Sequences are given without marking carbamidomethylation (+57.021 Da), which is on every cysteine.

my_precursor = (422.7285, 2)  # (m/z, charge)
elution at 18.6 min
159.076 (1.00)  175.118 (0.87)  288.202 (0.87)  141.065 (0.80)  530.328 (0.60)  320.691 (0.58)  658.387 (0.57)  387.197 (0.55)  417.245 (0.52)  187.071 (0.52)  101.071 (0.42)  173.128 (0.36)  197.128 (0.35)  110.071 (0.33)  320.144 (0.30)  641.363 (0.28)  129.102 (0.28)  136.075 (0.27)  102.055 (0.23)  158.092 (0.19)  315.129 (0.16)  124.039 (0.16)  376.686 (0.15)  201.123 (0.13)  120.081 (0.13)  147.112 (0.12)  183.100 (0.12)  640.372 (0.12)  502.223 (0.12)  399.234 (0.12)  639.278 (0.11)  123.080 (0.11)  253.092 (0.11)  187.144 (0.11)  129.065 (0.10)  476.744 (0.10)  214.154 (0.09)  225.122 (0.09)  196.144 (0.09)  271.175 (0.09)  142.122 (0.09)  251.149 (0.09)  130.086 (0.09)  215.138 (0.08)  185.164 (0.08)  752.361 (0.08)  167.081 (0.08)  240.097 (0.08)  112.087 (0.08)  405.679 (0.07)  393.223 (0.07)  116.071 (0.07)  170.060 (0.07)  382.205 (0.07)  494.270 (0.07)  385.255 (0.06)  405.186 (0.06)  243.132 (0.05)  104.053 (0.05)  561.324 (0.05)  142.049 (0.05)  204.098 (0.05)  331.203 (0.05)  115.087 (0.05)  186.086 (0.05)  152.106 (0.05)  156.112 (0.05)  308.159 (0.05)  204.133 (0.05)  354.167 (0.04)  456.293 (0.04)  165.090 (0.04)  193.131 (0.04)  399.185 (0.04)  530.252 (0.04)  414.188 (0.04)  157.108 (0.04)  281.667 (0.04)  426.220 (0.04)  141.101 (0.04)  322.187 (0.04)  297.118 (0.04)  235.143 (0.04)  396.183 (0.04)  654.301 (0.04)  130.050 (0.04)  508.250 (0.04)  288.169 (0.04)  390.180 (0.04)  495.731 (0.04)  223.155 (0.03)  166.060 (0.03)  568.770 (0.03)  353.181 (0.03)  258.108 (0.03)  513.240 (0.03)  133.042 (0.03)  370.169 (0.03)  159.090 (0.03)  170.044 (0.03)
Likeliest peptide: GEQIELR
Confidence: 95%
Chemical formula: C35H61N11O13 | Mass error: -3.1 ppm | Matched intensity: 50% | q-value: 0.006 | Taxon: Salmo salar
Assignments:
- 159.076: a2
- 175.118: y1
- 288.202: y2
- 530.328: y4
- 320.691: y5-H2O^2+
- 658.387: y5
- 417.245: y3
- 187.071: b2
- 101.071: Q immonium
- 641.363: y5-NH3
- 102.055: E immonium
- 158.092: y1-NH3
- 315.129: b3
- 640.372: y5-H2O
- 399.234: y3-H2O
- 225.122: internal IE-H2O
- 271.175: y2-NH3
- 215.138: internal IE-CO
- 240.097: internal EQ-H2O
- 112.087: R-NH3 immonium
- 243.132: internal IE
- 157.108: y1-H2O
- 297.118: b3-H2O
- 258.108: internal EQ

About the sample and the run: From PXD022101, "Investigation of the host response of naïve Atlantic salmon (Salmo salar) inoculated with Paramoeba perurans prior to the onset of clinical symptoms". Sampled organism(s): Salmo salar. The sample: material: blood serum. The digest was prepared with trypsin. Tandem mass spectra were obtained on Q Exactive by means of HCD fragmentation.